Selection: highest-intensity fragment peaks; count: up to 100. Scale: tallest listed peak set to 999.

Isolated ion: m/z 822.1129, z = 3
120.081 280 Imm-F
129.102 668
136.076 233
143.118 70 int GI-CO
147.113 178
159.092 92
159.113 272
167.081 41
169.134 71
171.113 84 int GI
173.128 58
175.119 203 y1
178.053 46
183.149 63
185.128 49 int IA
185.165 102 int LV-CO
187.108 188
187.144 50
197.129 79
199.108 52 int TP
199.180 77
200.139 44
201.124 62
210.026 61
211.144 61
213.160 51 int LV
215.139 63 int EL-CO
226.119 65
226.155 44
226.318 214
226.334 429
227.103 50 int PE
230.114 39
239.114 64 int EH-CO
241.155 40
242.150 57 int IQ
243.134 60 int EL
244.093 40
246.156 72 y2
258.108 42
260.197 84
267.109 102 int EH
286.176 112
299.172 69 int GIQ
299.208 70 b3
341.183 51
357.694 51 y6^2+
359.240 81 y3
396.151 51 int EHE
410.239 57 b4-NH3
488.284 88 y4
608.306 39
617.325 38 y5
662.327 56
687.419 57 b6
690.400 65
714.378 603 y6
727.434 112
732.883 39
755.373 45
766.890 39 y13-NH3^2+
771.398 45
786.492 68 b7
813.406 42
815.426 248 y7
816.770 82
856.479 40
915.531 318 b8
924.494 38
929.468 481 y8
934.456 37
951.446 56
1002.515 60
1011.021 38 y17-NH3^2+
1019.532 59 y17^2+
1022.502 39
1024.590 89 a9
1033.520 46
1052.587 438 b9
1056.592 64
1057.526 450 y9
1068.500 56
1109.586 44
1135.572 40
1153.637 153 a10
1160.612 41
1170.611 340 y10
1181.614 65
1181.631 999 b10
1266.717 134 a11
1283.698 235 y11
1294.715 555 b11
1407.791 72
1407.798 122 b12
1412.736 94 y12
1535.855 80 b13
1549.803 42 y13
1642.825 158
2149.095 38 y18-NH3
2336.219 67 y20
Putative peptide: KGIQFLVEHELLQNTPEEIAR - 99%
Calculated monoisotopic mass: 2463.3122 Da
Precursor error: +1.9 ppm
Explained intensity: 61%
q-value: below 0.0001
Order not shown by the fragments: G2-I3, F5-L6

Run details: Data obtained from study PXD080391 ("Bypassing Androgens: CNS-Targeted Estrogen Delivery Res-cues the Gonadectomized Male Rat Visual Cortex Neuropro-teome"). Sample from Rattus norvegicus. Visual cortex homogenized in 8 M urea, reduced, alkylated, trypsin digested, C18 cleanup; nanoLC on PepMap Neo C18 with Orbitrap Exploris 480, positive mode, DDA (90 min gradient) and DIA (60 min, variable 8 m/z windows). Proteins were digested with trypsin. Mass spectrometer: Orbitrap Exploris 480.